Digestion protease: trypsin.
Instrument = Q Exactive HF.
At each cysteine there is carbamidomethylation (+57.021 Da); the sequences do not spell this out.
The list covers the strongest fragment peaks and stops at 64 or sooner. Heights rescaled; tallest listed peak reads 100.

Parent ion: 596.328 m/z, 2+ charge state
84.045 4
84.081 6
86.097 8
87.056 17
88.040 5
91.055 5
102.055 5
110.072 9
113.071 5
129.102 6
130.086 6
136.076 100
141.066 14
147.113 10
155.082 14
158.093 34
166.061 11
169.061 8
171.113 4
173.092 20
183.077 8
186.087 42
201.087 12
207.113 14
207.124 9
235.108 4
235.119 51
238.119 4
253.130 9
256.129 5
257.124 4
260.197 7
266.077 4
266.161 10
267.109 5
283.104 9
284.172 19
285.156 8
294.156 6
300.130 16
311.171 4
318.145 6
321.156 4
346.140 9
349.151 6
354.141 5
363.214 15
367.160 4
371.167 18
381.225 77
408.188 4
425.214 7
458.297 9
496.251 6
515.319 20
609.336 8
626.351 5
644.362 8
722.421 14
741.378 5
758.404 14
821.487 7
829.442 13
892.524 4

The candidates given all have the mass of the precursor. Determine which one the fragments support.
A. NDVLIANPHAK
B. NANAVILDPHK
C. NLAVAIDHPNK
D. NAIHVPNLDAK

Option B, NANAVILDPHK. Matched b and y ions stand at 2 for A, 11 for B, 1 for C and 2 for D.

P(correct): 99%
Fragment matches:
mz,ion
84.081,immonium K-NH3
86.097,immonium L/I
87.056,a1
88.040,immonium D
110.072,immonium H
129.102,y1-H2O
130.086,y1-NH3
147.113,y1
158.093,a2
169.061,b2-NH3
186.087,b2
257.124,internal ANA
266.161,y2-H2O
283.104,b3-NH3
284.172,y2
285.156,internal NAV
300.130,b3
354.141,b4-NH3
363.214,y3-H2O
371.167,b4
381.225,y3
496.251,y4
609.336,y5
722.421,y6
821.487,y7
892.524,y8
Probably co-isolated: EAYANEGPTLK (2+, m/z 596.80): b2 201.087, y2 260.197, y4 458.297, y5 515.319, y6 644.362, y7 758.404, y8 829.442